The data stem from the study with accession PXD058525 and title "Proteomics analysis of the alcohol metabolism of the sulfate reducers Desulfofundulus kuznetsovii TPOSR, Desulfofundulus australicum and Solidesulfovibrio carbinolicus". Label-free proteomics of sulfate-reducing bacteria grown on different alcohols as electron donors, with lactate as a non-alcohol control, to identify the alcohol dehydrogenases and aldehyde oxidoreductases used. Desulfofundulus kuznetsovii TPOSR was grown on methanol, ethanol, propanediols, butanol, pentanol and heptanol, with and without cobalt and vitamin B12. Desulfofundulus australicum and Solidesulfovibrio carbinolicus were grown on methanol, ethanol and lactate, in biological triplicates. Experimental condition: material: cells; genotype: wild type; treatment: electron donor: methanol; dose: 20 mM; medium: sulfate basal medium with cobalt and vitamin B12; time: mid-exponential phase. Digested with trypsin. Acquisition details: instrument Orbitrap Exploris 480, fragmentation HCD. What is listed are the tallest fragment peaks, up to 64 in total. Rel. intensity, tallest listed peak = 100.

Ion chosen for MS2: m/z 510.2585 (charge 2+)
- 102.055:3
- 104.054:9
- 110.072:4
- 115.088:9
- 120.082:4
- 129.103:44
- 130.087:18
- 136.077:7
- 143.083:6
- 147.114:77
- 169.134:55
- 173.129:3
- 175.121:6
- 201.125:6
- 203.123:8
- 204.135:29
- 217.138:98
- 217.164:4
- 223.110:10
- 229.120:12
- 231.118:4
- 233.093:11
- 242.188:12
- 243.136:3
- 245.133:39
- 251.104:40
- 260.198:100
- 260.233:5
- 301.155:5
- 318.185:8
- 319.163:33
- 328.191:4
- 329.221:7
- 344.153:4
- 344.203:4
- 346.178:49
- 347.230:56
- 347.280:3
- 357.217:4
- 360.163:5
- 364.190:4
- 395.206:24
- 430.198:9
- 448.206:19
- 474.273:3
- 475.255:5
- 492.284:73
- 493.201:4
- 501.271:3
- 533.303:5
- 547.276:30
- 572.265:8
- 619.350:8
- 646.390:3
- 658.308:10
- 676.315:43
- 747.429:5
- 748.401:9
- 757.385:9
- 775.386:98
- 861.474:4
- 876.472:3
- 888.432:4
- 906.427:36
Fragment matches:
y7: 775.386
a2: 217.138
y1: 147.114
y1-H2O: 129.103
y6: 676.315
b2: 245.133
y8: 906.427
y3: 319.163
y5: 547.276
y2: 204.135
y4: 448.206
y1-NH3: 130.087
internal VE: 229.120
y6-H2O: 658.308
y4-H2O: 430.198
M immonium: 104.054
internal MV-CO: 203.123
internal VE-CO: 201.125
internal MVE: 360.163
y3-H2O: 301.155
internal MV: 231.118
b3: 344.203
internal VEV: 328.191
E immonium: 102.055
Match: IMVEVEN[Deamidated]GK
Conf.: confident, 99%
Alternative assignments: none close
Mods: deamidation on N7 | Calculated mass: 1018.5005 Da | Intensity explained: 53% | Protein: Periplasmic [NiFe] hydrogenase large subunit (C3Y92_13770, A0A4V0YR16) | Order not shown by the fragments: none